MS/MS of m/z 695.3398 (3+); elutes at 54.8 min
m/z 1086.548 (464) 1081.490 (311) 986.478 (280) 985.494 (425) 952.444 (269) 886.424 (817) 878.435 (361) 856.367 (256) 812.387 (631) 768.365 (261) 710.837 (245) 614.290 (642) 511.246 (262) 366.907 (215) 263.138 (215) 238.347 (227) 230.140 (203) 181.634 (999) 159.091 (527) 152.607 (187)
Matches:
- INRDDPTWTVDLFNSYK (high)
Mods: none
Elemental formula: C94H138N24O30
Calculated mass: 2083.0011 Da
Precursor mass error: -1.7 ppm
Share of listed intensity explained: 52%
Cleavages seen: 6 of 16
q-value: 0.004
Protein's organism: Saccharomyces cerevisiae
Observed mass: 2082.998 Da
Termini: one end was not made by the enzyme
Residues the ladder does not order: I1-D5, P6-T7, D11-F13, N14-K17
Annotation: 159.091 imm W, 511.246 y4, 614.290 b5, 812.387 b7, 886.424 y7, 985.494 y8, 1081.490 b9-H2O, 1086.548 y9

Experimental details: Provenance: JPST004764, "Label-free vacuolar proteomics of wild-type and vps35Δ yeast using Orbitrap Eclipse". The sample analysed here came from Saccharomyces cerevisiae. Sample conditions: strain: BY4741; material: isolated vacuoles; genotype: wild type; time: stationary phase. Protease: trypsin. Peptides were fragmented with HCD and the spectra were recorded on Orbitrap Eclipse.